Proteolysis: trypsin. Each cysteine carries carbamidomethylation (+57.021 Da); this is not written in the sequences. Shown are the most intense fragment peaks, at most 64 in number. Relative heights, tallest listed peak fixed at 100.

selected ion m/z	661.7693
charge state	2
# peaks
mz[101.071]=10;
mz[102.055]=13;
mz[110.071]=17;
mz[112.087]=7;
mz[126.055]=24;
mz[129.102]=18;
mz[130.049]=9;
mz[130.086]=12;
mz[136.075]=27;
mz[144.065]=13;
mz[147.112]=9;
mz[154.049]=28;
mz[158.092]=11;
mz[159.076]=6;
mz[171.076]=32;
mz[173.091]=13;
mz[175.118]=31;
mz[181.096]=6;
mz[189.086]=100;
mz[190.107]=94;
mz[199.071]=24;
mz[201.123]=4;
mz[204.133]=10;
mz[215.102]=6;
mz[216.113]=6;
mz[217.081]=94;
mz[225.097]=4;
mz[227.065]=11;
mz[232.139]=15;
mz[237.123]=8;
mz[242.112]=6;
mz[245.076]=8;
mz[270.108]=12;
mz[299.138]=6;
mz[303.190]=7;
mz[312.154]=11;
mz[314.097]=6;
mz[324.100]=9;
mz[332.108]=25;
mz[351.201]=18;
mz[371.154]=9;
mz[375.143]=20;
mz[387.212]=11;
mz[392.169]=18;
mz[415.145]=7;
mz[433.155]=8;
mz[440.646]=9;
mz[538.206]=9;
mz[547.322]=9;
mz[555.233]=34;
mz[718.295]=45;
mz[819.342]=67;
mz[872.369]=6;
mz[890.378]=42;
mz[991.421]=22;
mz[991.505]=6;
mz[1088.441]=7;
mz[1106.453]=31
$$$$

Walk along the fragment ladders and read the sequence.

Precursor at m/z 661.7693 and 2+, hence neutral mass 1321.524 Da.

y series, read from the C-terminus, starting from water plus a proton (19.018):
y1 175.118: +156.100 = R
y2 232.139: +57.021 = G
y3 392.169: +160.030 = C(+57.02)
y4 555.233: +163.064 = Y
y5 718.295: +163.062 = Y
y6 819.342: +101.047 = T
y7 890.378: +71.036 = A
y8 991.421: +101.043 = T
y9 1106.453: +115.032 = D
MH+ - last y ion: 216.08 = a gap (could be D + T, or E + S, in either order)

b series, reading in from the N-terminus, initial value a proton (1.007):
b2 217.081: +216.074 = a gap (could be D + T, or E + S, in either order)
b3 332.108: +115.027 = D
b4 433.155: +101.047 = T

From these steps alone: [216.074 Da]DTATYYCGR.

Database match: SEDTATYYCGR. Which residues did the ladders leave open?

Gap 216.074 -> SE (216.075)
The whole peptide comes to 1321.524 Da, against 1321.524 measured.

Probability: 99%
Annotated peaks:
175.118  y1
232.139  y2
392.169  y3
555.233  y4
718.295  y5
819.342  y6
890.378  y7
991.421  y8
1106.453  y9
217.081  b2
332.108  b3
433.155  b4
158.092  y1-NH3
375.143  y3-NH3
538.206  y4-NH3
872.369  y7-H2O
1088.441  y9-H2O
199.071  b2-H2O
314.097  b3-H2O
415.145  b4-H2O
189.086  a2
173.091  int TA
227.065  int ED-H2O
245.076  int ED
324.100  int YC
102.055  E immonium
112.087  R-NH3 immonium
136.075  Y immonium